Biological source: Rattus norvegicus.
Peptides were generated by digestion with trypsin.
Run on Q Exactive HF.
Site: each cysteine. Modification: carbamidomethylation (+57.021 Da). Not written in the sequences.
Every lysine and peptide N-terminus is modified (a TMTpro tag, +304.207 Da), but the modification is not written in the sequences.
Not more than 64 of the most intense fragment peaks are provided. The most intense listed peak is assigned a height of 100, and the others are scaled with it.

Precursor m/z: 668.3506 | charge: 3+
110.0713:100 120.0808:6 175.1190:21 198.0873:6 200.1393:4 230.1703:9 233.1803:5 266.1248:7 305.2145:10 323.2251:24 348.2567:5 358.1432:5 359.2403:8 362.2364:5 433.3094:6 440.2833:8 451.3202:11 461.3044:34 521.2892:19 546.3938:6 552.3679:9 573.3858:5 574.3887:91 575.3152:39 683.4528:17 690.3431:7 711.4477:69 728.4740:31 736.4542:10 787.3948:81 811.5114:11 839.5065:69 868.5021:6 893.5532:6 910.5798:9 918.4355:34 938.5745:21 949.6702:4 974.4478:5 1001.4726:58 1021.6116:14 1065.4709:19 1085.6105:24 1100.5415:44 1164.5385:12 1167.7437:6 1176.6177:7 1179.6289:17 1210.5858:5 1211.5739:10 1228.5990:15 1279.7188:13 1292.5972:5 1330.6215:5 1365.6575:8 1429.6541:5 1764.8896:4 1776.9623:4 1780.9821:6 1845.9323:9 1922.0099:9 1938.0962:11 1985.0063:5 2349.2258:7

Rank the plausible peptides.
1. GVLHQVM[Oxidation]MPDSEALR [99%]

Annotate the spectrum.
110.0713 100 Imm-H
120.0808 6 none
175.1190 21 y1
198.0873 6 none
200.1393 4 none
230.1703 9 none
233.1803 5 none
266.1248 7 internal HQ
305.2145 10 intact tag
323.2251 24 none
348.2567 5 none
358.1432 5 none
359.2403 8 y3
362.2364 5 b1
433.3094 6 a2
440.2833 8 none
451.3202 11 none
461.3044 34 b2
521.2892 19 none
546.3938 6 a3
552.3679 9 none
573.3858 5 none
574.3887 91 b3
575.3152 39 y5
683.4528 17 a4
690.3431 7 y6
711.4477 69 b4
728.4740 31 none
736.4542 10 none
787.3948 81 y7
811.5114 11 a5
839.5065 69 b5
868.5021 6 none
893.5532 6 none
910.5798 9 a6
918.4355 34 y8
938.5745 21 b6
949.6702 4 none
974.4478 5 none
1001.4726 58 y9-CH4SO
1021.6116 14 b7-CH4SO
1065.4709 19 y9
1085.6105 24 b7
1100.5415 44 y10-CH4SO
1164.5385 12 y10
1167.7437 6 none
1176.6177 7 none
1179.6289 17 none
1210.5858 5 none
1211.5739 10 none
1228.5990 15 y11-CH4SO
1279.7188 13 none
1292.5972 5 y11
1330.6215 5 none
1365.6575 8 y12-CH4SO
1429.6541 5 y12
1764.8896 4 none
1776.9623 4 none
1780.9821 6 none
1845.9323 9 none
1922.0099 9 none
1938.0962 11 none
1985.0063 5 none
2349.2258 7 none